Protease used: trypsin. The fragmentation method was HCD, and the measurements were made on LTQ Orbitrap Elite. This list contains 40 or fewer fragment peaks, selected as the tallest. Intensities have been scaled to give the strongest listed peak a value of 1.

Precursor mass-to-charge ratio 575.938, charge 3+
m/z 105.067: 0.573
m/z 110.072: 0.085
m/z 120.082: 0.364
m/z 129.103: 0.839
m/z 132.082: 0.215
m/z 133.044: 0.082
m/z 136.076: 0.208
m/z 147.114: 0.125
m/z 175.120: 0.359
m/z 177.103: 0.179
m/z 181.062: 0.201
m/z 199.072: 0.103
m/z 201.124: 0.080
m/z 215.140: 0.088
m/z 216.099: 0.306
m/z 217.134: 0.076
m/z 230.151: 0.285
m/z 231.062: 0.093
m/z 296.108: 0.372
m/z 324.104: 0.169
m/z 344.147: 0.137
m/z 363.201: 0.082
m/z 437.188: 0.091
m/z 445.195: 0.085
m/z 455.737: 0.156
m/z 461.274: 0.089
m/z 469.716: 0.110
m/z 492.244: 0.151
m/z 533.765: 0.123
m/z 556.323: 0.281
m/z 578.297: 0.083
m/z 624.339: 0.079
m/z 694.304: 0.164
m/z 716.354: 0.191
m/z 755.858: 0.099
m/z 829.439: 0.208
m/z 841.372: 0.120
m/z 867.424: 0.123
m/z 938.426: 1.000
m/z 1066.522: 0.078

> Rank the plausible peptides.
SQDDLTKPFSDETSR (0.99)

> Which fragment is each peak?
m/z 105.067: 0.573 [none]
m/z 110.072: 0.085 [none]
m/z 120.082: 0.364 [Imm-F]
m/z 129.103: 0.839 [none]
m/z 132.082: 0.215 [none]
m/z 133.044: 0.082 [none]
m/z 136.076: 0.208 [none]
m/z 147.114: 0.125 [none]
m/z 175.120: 0.359 [y_1]
m/z 177.103: 0.179 [none]
m/z 181.062: 0.201 [none]
m/z 199.072: 0.103 [b_2-17]
m/z 201.124: 0.080 [none]
m/z 215.140: 0.088 [none]
m/z 216.099: 0.306 [b_2]
m/z 217.134: 0.076 [none]
m/z 230.151: 0.285 [none]
m/z 231.062: 0.093 [none]
m/z 296.108: 0.372 [none]
m/z 324.104: 0.169 [none]
m/z 344.147: 0.137 [internal DDL]
m/z 363.201: 0.082 [y_3]
m/z 437.188: 0.091 [none]
m/z 445.195: 0.085 [internal DDLT]
m/z 455.737: 0.156 [none]
m/z 461.274: 0.089 [none]
m/z 469.716: 0.110 [y_8^2]
m/z 492.244: 0.151 [y_4]
m/z 533.765: 0.123 [y_9^2]
m/z 556.323: 0.281 [none]
m/z 578.297: 0.083 [none]
m/z 624.339: 0.079 [none]
m/z 694.304: 0.164 [y_6]
m/z 716.354: 0.191 [none]
m/z 755.858: 0.099 [y_13^2]
m/z 829.439: 0.208 [none]
m/z 841.372: 0.120 [y_7]
m/z 867.424: 0.123 [b_8-18]
m/z 938.426: 1.000 [y_8]
m/z 1066.522: 0.078 [y_9]

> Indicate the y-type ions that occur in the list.
y1, y3, y4, y6, y7, y8, y9 and y13.

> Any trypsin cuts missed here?
Count: 0.